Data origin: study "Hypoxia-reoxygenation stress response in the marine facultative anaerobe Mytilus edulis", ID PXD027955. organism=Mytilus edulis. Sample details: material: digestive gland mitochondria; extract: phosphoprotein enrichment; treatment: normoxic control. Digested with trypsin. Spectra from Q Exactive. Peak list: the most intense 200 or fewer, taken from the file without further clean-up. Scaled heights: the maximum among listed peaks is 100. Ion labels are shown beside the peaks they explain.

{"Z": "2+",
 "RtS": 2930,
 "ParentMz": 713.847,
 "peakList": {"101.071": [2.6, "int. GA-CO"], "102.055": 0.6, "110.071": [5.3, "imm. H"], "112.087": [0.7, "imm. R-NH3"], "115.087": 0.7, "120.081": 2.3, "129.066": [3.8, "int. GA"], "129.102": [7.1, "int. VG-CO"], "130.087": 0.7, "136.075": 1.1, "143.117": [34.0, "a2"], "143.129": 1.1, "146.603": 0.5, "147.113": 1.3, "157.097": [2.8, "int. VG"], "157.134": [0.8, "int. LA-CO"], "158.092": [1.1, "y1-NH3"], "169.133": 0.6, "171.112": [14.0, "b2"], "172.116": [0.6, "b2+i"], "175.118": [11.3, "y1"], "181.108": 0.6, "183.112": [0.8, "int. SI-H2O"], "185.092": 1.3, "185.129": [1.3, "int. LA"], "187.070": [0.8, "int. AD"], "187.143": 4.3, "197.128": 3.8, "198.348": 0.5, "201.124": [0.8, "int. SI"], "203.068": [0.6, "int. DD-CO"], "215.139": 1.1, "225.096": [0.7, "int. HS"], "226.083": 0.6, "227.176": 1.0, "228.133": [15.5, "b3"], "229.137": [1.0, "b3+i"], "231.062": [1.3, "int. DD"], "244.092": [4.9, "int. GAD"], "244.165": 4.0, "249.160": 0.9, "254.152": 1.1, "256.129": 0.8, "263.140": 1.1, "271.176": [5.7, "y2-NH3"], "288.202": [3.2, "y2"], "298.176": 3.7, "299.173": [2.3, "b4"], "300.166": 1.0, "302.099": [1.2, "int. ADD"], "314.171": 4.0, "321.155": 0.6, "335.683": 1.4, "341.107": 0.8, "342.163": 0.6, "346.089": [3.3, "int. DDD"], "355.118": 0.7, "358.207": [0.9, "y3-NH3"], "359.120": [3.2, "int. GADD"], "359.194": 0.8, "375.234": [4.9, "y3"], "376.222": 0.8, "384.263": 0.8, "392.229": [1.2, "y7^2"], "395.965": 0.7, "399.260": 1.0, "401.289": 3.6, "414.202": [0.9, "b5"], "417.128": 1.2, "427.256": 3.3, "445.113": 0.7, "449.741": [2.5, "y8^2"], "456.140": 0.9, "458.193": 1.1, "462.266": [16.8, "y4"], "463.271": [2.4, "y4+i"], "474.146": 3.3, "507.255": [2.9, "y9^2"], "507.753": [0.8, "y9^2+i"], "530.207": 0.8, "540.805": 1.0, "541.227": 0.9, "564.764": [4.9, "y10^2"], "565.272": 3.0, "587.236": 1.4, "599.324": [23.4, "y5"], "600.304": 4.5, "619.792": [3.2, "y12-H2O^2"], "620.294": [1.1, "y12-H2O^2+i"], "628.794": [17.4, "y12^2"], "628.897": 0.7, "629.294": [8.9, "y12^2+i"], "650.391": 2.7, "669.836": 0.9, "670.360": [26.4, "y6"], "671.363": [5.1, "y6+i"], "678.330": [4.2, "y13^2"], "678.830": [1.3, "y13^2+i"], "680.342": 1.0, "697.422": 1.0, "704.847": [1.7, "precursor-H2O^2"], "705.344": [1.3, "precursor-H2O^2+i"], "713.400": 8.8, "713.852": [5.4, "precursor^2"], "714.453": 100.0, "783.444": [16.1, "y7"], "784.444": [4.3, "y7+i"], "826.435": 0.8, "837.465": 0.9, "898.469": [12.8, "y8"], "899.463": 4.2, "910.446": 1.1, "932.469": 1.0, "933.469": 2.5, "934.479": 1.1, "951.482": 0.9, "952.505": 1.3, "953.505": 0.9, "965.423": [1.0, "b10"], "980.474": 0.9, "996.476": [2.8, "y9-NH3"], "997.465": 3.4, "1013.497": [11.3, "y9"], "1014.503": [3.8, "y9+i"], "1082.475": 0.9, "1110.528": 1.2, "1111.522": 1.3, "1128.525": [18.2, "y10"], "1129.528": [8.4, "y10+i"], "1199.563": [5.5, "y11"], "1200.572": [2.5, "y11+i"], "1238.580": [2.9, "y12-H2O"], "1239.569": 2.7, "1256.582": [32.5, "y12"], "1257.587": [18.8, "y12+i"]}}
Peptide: AVGADDDLAHSSIR
P(correct): 99%
Also possible: none
Modifications: none | Formula: C58H95N19O23 | Calculated mass: 1425.6848 Da | Matched intensity: 66% | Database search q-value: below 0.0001 | Source protein: cysteine desulfurase (MEDL_41806, A0A8S3T4Y5) | Position in protein: 396-409 | Precursor neutral mass: 1425.679 Da | Order not shown by the fragments: none